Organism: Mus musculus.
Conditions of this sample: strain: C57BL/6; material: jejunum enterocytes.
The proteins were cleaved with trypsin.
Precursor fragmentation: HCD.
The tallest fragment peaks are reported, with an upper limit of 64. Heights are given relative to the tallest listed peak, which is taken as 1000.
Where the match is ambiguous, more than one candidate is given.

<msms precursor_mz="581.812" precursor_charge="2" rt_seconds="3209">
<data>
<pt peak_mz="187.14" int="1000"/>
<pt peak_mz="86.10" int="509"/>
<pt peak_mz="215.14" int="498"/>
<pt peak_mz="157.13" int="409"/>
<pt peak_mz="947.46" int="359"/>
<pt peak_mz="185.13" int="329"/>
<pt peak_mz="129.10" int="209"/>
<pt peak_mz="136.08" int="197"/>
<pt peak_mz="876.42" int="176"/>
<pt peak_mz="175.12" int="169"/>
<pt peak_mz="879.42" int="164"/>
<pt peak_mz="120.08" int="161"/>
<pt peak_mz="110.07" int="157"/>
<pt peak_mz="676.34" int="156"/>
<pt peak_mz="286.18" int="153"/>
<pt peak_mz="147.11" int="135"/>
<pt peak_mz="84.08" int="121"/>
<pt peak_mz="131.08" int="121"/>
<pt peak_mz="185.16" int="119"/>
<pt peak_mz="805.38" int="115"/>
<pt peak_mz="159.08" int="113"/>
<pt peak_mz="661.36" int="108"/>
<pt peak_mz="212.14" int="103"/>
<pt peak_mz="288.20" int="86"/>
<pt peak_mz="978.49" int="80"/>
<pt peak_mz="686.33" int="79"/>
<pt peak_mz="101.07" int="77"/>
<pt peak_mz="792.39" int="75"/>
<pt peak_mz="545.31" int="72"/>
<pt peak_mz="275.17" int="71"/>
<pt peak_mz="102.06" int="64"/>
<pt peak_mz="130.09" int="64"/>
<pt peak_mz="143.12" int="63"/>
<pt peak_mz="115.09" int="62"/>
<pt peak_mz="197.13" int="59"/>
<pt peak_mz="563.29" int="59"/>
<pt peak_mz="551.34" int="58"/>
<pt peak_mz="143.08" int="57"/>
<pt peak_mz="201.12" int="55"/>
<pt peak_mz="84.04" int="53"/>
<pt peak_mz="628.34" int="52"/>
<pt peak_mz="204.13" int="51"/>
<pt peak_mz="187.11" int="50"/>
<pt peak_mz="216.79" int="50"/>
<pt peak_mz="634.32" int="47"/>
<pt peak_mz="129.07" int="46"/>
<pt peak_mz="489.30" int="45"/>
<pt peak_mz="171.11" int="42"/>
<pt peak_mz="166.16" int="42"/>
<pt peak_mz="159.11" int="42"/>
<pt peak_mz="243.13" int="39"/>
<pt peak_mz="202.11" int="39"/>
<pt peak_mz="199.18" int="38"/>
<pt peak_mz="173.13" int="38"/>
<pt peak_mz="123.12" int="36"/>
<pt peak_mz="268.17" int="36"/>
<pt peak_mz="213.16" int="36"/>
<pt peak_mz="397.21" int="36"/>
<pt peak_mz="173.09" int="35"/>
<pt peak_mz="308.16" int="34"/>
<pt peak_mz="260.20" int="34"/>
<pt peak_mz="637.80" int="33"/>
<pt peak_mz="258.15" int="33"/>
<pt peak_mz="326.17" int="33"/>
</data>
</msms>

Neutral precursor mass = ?
1161.609 Da [(m/z − 1.00728) × 2].

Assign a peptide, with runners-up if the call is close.
AIVSMGDTLAGK
How sure: 0.99

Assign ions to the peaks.
- 86.10: imm L/I
- 157.13: a2+
- 185.13: b2+
- 129.10: y1-H2O+
- 879.42: y9+
- 147.11: y1+
- 84.08: imm K-NH3
- 661.36: y7+
- 978.49: y10+
- 792.39: y8+
- 275.17: y3+
- 130.09: y1-NH3+
- 204.13: y2+
- 187.11: y2-NH3+
- 258.15: y3-NH3+
Likely interfering peptide: TLAAEMQELR (2+, m/z 581.30): y1+ 175.12, b2+ 215.14, b3+ 286.18, y2+ 288.20, y4+ 545.31, y5+ 676.34, y6+ 805.38, y7+ 876.42, y8+ 947.46